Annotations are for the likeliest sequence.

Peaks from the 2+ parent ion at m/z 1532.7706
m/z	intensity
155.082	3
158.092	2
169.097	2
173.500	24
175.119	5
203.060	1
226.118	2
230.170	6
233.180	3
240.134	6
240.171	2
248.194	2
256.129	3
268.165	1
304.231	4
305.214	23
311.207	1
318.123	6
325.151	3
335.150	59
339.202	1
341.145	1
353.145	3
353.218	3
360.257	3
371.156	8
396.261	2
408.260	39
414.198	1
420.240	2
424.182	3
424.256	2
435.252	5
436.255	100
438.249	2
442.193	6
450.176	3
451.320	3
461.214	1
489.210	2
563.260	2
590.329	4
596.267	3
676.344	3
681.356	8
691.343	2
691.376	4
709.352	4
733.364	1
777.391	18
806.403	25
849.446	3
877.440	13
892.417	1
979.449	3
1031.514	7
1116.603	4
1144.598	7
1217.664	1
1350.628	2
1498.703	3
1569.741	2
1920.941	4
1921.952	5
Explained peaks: 175.119: y1, 335.150: y2, 450.176: y3, 563.260: y4, 676.344: y5, 777.391: y6, 892.417: y7, 979.449: y8, 1350.628: y12, 1920.941: y18, 436.255: b1, 590.329: b3, 691.376: b4, 806.403: b5, 877.440: b6, 1031.514: b8, 1144.598: b9, 158.092: y1-NH3, 318.123: y2-NH3, 408.260: a1, 849.446: a6, 1116.603: a9, 155.082: internal-PG, 169.097: internal-AP, 226.118: internal-APG, 240.134: internal-PAA, 256.129: internal-PGT, 268.165: internal-PGI, 339.202: internal-APGI, 341.145: internal-DAPG, 353.218: internal-IPAA, 371.156: internal-PGTD, 424.256: internal-PAALA, 442.193: internal-PGTDA, 305.214: tag ion, 1921.952: y18 13C
Assignment: (+304.21)-MPGTDAPGIPAALAFGSQVSDTLLDC(+57.02)R
Confidence in the match: 99%
Modified residues: a TMTpro tag on the N-terminus and carbamidomethylation on C26
Molecular formula: C126[13C]7H215N33[15N]2O43S2
Calculated mass: 3063.5330 Da
Precursor error: -2.1 ppm
Intensity explained: 80%
Cleavages seen: 16 of 26
Neutral mass: 3063.527 Da

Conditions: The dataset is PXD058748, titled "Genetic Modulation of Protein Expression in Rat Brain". Source organism: Rattus norvegicus. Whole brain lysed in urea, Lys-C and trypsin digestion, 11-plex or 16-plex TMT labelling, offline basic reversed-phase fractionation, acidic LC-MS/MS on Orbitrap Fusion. Sample conditions: material: whole brain. Proteins were proteolysed with trypsin. Precursors were fragmented using HCD; instrument: Orbitrap Fusion.